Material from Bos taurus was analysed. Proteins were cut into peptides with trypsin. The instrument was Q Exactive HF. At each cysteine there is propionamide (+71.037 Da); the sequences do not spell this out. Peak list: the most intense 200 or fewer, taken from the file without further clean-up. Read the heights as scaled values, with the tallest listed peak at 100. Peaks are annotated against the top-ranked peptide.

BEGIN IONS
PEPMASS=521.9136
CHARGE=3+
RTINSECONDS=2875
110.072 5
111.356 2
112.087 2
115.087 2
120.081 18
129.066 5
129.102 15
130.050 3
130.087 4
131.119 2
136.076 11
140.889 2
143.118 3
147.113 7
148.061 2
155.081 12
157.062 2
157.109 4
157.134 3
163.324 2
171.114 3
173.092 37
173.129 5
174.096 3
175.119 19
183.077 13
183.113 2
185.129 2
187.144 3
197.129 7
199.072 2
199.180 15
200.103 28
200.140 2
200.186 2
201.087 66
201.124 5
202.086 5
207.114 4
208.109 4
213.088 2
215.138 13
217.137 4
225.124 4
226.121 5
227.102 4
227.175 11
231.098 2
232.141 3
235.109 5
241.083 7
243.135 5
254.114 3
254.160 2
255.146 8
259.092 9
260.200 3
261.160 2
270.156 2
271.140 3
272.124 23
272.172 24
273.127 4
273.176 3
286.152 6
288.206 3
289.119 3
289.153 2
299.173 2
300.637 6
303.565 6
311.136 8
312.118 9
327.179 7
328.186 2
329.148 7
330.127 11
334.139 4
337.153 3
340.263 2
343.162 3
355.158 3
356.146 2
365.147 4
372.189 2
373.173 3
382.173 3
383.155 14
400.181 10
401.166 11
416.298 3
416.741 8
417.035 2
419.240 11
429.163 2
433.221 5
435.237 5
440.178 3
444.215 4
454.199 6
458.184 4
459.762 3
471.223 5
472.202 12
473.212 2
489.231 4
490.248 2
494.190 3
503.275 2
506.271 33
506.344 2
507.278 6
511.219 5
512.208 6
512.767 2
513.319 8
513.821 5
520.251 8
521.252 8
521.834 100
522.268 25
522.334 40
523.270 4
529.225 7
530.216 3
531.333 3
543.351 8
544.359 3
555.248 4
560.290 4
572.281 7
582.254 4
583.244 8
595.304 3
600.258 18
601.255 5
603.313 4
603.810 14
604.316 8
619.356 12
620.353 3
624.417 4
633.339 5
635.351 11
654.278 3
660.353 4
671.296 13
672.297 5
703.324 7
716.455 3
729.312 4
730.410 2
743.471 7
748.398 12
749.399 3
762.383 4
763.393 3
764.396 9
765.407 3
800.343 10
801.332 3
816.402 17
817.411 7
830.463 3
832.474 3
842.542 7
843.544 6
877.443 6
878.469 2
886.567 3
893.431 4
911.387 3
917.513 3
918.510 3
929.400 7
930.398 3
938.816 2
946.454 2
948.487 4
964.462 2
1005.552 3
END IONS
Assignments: no ion series assigned
Candidate: unidentified
Observed mass: 1562.719 Da